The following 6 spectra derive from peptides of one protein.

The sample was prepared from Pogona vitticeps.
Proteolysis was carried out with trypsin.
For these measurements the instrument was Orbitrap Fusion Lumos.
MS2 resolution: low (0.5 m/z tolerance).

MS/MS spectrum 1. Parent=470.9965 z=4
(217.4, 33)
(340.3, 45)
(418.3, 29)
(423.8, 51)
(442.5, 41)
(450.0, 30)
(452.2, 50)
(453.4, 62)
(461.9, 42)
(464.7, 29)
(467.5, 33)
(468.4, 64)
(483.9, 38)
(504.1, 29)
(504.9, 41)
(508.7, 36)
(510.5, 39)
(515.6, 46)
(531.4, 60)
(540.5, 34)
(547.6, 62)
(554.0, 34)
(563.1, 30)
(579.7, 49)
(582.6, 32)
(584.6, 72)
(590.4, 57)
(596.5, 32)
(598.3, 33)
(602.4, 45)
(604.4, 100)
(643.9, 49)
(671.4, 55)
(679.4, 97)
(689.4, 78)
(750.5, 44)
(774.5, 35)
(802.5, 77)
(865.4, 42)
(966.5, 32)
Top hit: C(cam)RTIASLLTDAPNPHSK
Probability correct: 0.99
Assignments:
mz,ion
418.3,b3
468.4,y4
483.9,y9²⁺
531.4,b4
540.5,y10²⁺
602.4,b5
671.4,b6-H2O
679.4,y6
689.4,b6
750.5,y7
802.5,b7
865.4,y8
966.5,y9

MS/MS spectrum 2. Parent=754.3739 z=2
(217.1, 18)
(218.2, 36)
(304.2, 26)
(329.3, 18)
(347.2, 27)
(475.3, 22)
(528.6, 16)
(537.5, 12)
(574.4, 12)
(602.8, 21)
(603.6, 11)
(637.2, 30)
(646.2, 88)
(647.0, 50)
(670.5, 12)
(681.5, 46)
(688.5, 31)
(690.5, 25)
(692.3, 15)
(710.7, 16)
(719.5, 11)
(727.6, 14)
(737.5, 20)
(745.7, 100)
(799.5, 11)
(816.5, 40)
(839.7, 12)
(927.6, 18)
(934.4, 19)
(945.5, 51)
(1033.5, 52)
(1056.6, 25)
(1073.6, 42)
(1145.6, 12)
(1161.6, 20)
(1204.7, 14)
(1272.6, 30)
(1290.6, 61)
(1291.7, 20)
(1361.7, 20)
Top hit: SESMQEKNVKEAK
Probability correct: 0.99
Assignments:
mz,ion
217.1,b2
218.2,y2
304.2,b3
329.3,y3-H2O
347.2,y3
475.3,y4
537.5,y9²⁺
574.4,y5
602.8,y10²⁺
646.2,y11²⁺ or b11²⁺
670.5,y6-H2O
681.5,b12²⁺
688.5,y6
692.3,b6
745.7,p-H2O²⁺
799.5,y7-NH3
816.5,y7
927.6,y8-H2O
934.4,b8
945.5,y8
1033.5,b9
1056.6,y9-NH3
1073.6,y9
1161.6,b10
1204.7,y10
1272.6,b11-H2O
1290.6,b11
1291.7,y11
1361.7,b12

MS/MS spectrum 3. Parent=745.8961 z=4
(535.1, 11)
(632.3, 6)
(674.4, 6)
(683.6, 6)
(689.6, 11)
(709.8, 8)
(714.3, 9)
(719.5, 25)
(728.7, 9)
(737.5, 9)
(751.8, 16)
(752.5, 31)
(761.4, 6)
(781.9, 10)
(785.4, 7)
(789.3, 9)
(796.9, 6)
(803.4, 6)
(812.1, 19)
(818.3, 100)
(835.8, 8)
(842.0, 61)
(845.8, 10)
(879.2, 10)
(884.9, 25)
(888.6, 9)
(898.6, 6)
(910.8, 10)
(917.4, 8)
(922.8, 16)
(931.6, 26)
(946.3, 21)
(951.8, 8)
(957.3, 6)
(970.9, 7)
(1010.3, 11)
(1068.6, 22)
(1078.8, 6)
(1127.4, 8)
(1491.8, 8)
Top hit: AGSNEAPTPHKAEKAPLNVHLESIQVSR
Probability correct: 0.99
Assignments:
mz,ion
535.1,y9²⁺
689.6,y6
709.8,b14²⁺
719.5,y19³⁺
751.8,y20³⁺
781.9,y14²⁺
818.3,y7
845.8,y15²⁺
884.9,y24³⁺
898.6,b18-H2O²⁺
910.8,y16²⁺
922.8,y25³⁺
931.6,y8
946.3,y17²⁺
951.8,y26³⁺
957.3,b19²⁺
970.9,y27³⁺
1010.3,y18²⁺
1068.6,y9
1078.8,y19²⁺
1127.4,y20²⁺
1491.8,y13

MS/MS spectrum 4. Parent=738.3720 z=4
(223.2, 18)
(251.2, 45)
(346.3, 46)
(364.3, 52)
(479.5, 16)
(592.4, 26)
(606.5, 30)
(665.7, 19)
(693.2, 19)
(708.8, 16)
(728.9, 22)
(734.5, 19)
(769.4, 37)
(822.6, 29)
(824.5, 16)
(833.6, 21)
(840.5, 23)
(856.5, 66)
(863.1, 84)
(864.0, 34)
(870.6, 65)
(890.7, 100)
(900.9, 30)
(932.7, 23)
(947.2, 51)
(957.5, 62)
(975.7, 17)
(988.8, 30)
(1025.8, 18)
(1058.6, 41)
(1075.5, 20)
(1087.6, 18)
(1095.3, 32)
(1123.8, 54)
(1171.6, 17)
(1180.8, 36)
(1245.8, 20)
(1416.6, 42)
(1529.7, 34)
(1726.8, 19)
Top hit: HLIPMIGPVEHPVDEDLTTSYMEKAK
Probability correct: 0.99
Assignments:
mz,ion
223.2,a2
251.2,b2
346.3,y3
364.3,b3
479.5,y8²⁺
592.4,b5
606.5,y5
708.8,y12²⁺
769.4,y6
856.5,y7
863.1,y23³⁺
890.7,b16²⁺
900.9,y24³⁺
932.7,y16²⁺
947.2,b17²⁺
957.5,y8
988.8,b18-H2O²⁺ or y17-NH3²⁺
1058.6,y9
1087.6,b10
1095.3,y19²⁺
1123.8,y20²⁺
1171.6,y10
1245.8,y22²⁺
1726.8,y15

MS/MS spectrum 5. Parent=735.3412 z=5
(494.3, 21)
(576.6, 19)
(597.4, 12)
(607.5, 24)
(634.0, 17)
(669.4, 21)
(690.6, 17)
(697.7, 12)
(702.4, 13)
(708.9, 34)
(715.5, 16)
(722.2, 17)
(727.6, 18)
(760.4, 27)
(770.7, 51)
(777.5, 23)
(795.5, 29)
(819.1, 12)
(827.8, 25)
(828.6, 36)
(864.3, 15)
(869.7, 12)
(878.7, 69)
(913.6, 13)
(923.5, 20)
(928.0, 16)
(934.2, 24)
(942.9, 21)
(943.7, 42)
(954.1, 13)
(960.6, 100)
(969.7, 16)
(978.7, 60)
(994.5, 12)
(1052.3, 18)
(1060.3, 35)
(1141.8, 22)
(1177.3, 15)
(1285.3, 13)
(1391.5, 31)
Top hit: HLENITSPPDSEAYYAETDSDADNIAQEKHRR
Probability correct: 0.99
Assignments:
mz,ion
494.3,b4
576.6,y9²⁺
607.5,b5
634.0,y10²⁺
669.4,y11²⁺
690.6,b6-H2O
770.7,y13²⁺
777.5,b7-H2O
795.5,b7
878.7,y15²⁺
928.0,y24³⁺
934.2,y16-H2O²⁺
942.9,y16²⁺
969.7,y17-H2O²⁺
978.7,y17²⁺
1060.3,y18²⁺
1141.8,y19²⁺ or y30³⁺
1177.3,y20²⁺
1285.3,y22²⁺
1391.5,y24²⁺

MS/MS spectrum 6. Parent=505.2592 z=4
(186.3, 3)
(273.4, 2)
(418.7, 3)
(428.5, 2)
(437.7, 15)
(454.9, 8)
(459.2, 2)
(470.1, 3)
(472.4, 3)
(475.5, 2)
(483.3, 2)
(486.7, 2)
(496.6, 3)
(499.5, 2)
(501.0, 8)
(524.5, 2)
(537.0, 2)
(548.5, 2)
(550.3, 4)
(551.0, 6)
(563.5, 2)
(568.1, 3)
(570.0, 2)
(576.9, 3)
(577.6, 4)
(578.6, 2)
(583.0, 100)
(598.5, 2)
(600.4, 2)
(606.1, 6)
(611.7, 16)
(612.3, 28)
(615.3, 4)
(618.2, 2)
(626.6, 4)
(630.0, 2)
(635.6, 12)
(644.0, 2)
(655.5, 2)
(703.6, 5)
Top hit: GGASPSRPSSSSSFQVARPR
Probability correct: 0.99
Assignments:
mz,ion
437.7,y7²⁺
499.5,y4
583.0,b18³⁺ or y16³⁺
598.5,y5
611.7,y11²⁺ or y17³⁺
635.6,y18³⁺
703.6,y13²⁺

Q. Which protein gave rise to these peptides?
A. Synaptopodin 2-like protein (SYNPO2L, A0A6J0TH30).

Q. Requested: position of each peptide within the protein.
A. HLENITSPPDSEAYYAETDSDADNIAQEKHRR (148-179), HLIPMIGPVEHPVDEDLTTSYMEKAK (279-304), SESMQEKNVKEAK (311-323), CRTIASLLTDAPNPHSK (326-342), AGSNEAPTPHKAEKAPLNVHLESIQVSR (473-500), GGASPSRPSSSSSFQVARPR (1034-1053).

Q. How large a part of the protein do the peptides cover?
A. A total of 136 of 1073 residues (13%).